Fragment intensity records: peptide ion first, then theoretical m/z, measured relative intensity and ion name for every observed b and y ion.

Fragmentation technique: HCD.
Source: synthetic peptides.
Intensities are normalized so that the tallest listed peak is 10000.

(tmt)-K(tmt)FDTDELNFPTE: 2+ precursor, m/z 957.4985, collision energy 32
[148.06, 100] = y1
[249.11, 1400] = y2
[346.16, 4500] = y3
[493.23, 1100] = y4
[587.43, 600] = b1
[597.82, 3301] = b6²⁺
[654.37, 3401] = b7²⁺
[711.39, 10000] = b8²⁺
[734.50, 200] = b2
[784.92, 2300] = b9²⁺
[849.52, 800] = b3
[950.57, 100] = b4
[1065.60, 800] = b5
[1194.64, 600] = b6
[1307.72, 400] = b7
[1421.77, 900] = b8
[1568.84, 300] = b9

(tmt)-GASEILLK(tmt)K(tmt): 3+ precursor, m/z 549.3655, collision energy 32
[287.19, 2200] = b1
[358.23, 2000] = b2
[367.27, 1400] = y2²⁺
[376.28, 8198] = y1
[423.81, 5698] = y3²⁺
[445.26, 1400] = b3
[480.35, 5498] = y4²⁺
[536.90, 8799] = y5²⁺
[574.30, 8101] = b4
[601.42, 2100] = y6²⁺
[635.91, 9302] = b8²⁺
[644.93, 10000] = y7²⁺
[680.45, 2700] = y8²⁺
[687.39, 6001] = b5
[733.53, 3501] = y2
[800.47, 5801] = b6
[846.62, 3201] = y3
[913.56, 1899] = b7
[959.70, 2300] = y4

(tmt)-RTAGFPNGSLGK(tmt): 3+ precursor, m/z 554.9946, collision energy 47
[193.64, 400] = b1²⁺
[244.16, 200] = b2²⁺
[308.19, 1899] = b4²⁺
[345.72, 200] = y5²⁺
[376.28, 2900] = y1
[381.73, 1400] = b5²⁺
[386.27, 1000] = b1
[430.25, 1300] = b6²⁺
[433.30, 10000] = y2
[487.27, 1899] = b7²⁺
[515.79, 1100] = b8²⁺
[546.38, 2700] = y3
[558.36, 400] = b3
[559.30, 400] = b9²⁺
[615.38, 2500] = b4
[633.41, 1000] = y4
[690.43, 1801] = y5
[762.45, 1700] = b5
[804.48, 1000] = y6
[859.50, 100] = b6
[901.53, 300] = y7
[973.54, 200] = b7

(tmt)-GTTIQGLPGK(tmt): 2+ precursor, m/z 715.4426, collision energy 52
[287.19, 4700] = b1
[376.28, 3601] = y1
[388.24, 7300] = b2
[433.30, 2100] = y2
[489.29, 10000] = b3
[530.35, 6802] = y3
[602.37, 3000] = b4
[643.43, 300] = y4
[700.46, 300] = y5
[730.43, 2800] = b5
[787.45, 1400] = b6

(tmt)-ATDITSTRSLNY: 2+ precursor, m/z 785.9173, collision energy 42
[182.08, 200] = y1
[296.12, 500] = y2
[301.21, 2100] = b1
[402.26, 900] = b2
[517.28, 10000] = b3
[538.30, 600] = b8²⁺
[581.82, 200] = b9²⁺
[630.37, 3301] = b4
[638.36, 200] = b10²⁺
[652.34, 400] = y5
[695.38, 200] = b11²⁺
[731.41, 2700] = b5
[753.39, 400] = y6
[818.45, 1200] = b6
[840.42, 500] = y7
[919.49, 500] = b7
[941.47, 700] = y8
[1054.55, 2700] = y9
[1162.63, 100] = b9
[1169.58, 400] = y10
[1270.63, 500] = y11

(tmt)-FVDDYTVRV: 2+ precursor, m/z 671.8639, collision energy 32
[274.19, 600] = y2
[373.26, 500] = y3
[377.24, 2600] = b1
[474.30, 300] = y4
[476.31, 1300] = b2
[591.33, 5698] = b3
[613.32, 3401] = b8²⁺
[637.37, 9302] = y5
[706.36, 10000] = b4
[752.39, 4399] = y6
[867.42, 1300] = y7
[869.42, 1500] = b5
[966.49, 1400] = y8
[970.47, 2100] = b6
[1069.54, 600] = b7

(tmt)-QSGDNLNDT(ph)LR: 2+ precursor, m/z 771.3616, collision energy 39
[175.12, 10000] = y1
[288.20, 7900] = y2
[358.23, 6001] = b1
[445.26, 2100] = b2
[502.28, 1200] = b3
[617.31, 8101] = b4
[844.44, 3101] = b6
[958.48, 2300] = b7
[1073.51, 3301] = b8

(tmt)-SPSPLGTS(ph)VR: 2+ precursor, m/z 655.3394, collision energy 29
[175.12, 6099] = y1
[274.19, 8198] = y2
[317.20, 10000] = b1
[501.29, 2700] = b3
[598.34, 1300] = b4
[599.25, 300] = y5
[711.42, 2600] = b5
[768.45, 1500] = b6
[809.39, 300] = y7
[869.49, 400] = b7
[993.48, 900] = y9

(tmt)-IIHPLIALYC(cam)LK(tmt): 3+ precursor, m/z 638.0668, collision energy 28
[297.20, 400] = b3²⁺
[325.20, 400] = y3²⁺
[345.73, 600] = b4²⁺
[376.28, 1801] = y1
[402.27, 3799] = b5²⁺
[406.73, 500] = y4²⁺
[456.34, 200] = b2
[458.81, 4099] = b6²⁺
[463.27, 200] = y5²⁺
[489.36, 1801] = y2
[494.33, 10000] = b7²⁺
[550.87, 3799] = b8²⁺
[593.40, 1700] = b3
[632.40, 1300] = b9²⁺
[649.39, 3101] = y3
[660.40, 400] = y9²⁺
[712.42, 500] = b10²⁺
[768.96, 100] = b11²⁺
[803.53, 200] = b5
[812.45, 2700] = y4
[916.62, 100] = b6
[925.54, 800] = y5
[987.66, 200] = b7
[996.57, 900] = y6
[1100.74, 100] = b8
[1109.66, 400] = y7